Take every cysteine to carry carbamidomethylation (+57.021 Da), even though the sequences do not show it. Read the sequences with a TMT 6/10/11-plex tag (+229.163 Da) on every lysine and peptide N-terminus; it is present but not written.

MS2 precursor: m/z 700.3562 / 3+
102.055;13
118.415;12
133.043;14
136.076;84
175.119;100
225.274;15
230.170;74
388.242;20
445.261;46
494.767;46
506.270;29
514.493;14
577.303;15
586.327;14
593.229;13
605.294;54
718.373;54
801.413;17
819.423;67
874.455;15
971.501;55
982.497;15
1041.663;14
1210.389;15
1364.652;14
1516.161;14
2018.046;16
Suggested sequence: SQCLTYEPTQRPSFR, near certain
Modifications: only the fixed ones
Elemental formula: C88[13C]4H144N25[15N]O28S
Calculated monoisotopic mass: 2098.0469 Da
Precursor error: -0.0 ppm
Bonds covered: 8 of 14
Source protein: Non-receptor tyrosine-protein kinase TYK2 (TYK2, P29597)
Protein positions: 846-860
Taxon: Homo sapiens
Precursor neutral mass: 2098.047 Da
Specificity: one end was not made by the enzyme
Order taken from the database: S1-Q2, P8-R11, P12-F14
Assigned peaks: {"y_1 +R": 175.119, "y_4 +PSF": 506.270, "y_8 2+": 494.767, "b_2 +SQ": 445.261, "b_3 +C": 605.294, "b_4 +L": 718.373, "b_5 +T": 819.423, "b_6 +Y": 982.497, "y_7-NH3": 874.455, "y_8-NH3": 971.501, "y_11-NH3": 1364.652, "b_5-H2O": 801.413, "a_3": 577.303, "Imm-E": 102.055, "Imm-C(cam)": 133.043, "Imm-Y": 136.076, "intact tag": 230.170}

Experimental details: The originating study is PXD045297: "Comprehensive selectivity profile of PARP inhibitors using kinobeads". Sample origin: Homo sapiens. Conditions of this sample: material: lysate mix of HEK293, K-562, HepG2 cells and placenta; method: kinobeads pull-down, TMT labelled. Protease for the digest: trypsin.